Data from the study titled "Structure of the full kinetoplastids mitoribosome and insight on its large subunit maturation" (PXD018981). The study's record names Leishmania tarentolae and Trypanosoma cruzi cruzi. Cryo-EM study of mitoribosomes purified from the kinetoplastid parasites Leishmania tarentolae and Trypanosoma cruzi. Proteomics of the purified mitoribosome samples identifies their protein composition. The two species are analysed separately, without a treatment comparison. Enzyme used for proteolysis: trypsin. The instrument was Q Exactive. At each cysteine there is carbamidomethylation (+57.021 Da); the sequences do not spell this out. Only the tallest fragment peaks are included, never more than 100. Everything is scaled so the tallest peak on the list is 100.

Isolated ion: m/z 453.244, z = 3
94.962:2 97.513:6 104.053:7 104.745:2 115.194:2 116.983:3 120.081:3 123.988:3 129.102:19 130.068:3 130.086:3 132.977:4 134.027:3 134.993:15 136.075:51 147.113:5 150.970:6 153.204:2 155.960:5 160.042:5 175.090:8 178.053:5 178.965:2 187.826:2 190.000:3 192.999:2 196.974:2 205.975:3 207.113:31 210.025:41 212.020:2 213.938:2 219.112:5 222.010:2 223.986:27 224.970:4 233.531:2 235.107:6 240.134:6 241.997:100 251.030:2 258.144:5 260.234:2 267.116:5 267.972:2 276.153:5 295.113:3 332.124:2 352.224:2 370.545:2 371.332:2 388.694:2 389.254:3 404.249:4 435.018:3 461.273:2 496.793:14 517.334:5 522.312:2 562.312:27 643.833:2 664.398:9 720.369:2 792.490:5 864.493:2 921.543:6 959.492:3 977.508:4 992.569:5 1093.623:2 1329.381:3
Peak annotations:
y1 147.113
y2 276.153
y3 404.249
y4 517.334
y5 664.398
y6 792.490
y7 921.543
y7^2 461.273
y8 992.569
y8^2 496.793
y9^2 562.312
y10^2 643.833
b2 235.107
y1-H2O 129.102
y1-NH3 130.086
y2-H2O 258.144
y2-NH3^2 130.068
a2 207.113
int. MAE 332.124
int. KFL 389.254
imm. M 104.053
imm. F 120.081
imm. Y 136.075
Sequence: AYMAEKFLKEK 99%
Modifications: none; Explained intensity: 41%; Bond coverage: 10 of 10; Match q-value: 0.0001; Observed mass: 1356.710 Da; Order taken from the database: none